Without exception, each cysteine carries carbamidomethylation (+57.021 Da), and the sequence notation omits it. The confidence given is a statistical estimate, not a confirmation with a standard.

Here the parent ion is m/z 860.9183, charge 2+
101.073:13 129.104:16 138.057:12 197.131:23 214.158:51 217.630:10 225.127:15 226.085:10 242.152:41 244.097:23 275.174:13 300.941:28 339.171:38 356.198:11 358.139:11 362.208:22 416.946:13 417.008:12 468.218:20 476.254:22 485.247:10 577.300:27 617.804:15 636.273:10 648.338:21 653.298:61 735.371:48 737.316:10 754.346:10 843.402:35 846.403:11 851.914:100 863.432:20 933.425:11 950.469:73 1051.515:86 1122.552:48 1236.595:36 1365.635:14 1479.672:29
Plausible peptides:
  QLNENATSQSATNSGAK (confident)
Formula: C67H113N23O30
Mass error: +11.4 ppm
Cleavages seen: 13 of 16
Source protein: S41 family peptidase (RAK27_17835, A0AAW9JUJ5)
Observed mass: 1719.822 Da
Residues the ladder does not order: Q1-L2, G15-K17
Peaks accounted for:
101.073 13 a1
129.104 16 y1-H2O
138.057 12 n/a
197.131 23 n/a
214.158 51 a2
217.630 10 n/a
225.127 15 b2-NH3
226.085 10 int. NE-H2O
242.152 41 b2
244.097 23 int. NE
275.174 13 y3
300.941 28 n/a
339.171 38 b3-NH3
356.198 11 b3
358.139 11 int. NEN
362.208 22 y4
416.946 13 n/a
417.008 12 n/a
468.218 20 b4-NH3
476.254 22 y5
485.247 10 b4
577.300 27 y6
617.804 15 n/a
636.273 10 n/a
648.338 21 y7
653.298 61 b6-NH3
735.371 48 y8
737.316 10 n/a
754.346 10 b7-NH3
843.402 35 n/a
846.403 11 y9-NH3
851.914 100 p-H2O++
863.432 20 y9
933.425 11 n/a
950.469 73 y10
1051.515 86 y11
1122.552 48 y12
1236.595 36 y13
1365.635 14 y14
1479.672 29 y15

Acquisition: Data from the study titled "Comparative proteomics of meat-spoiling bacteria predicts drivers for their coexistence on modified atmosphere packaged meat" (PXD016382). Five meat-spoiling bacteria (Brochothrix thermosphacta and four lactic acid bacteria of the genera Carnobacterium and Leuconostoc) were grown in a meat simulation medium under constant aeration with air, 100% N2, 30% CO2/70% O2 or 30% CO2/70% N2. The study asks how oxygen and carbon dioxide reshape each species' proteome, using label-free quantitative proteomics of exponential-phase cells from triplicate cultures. The sample: material: bacterial cells; medium: meat simulation medium; time: exponential growth phase. The digesting enzyme was trypsin. Mass spectrometer: Q Exactive HF-X. Fragmentation method: HCD.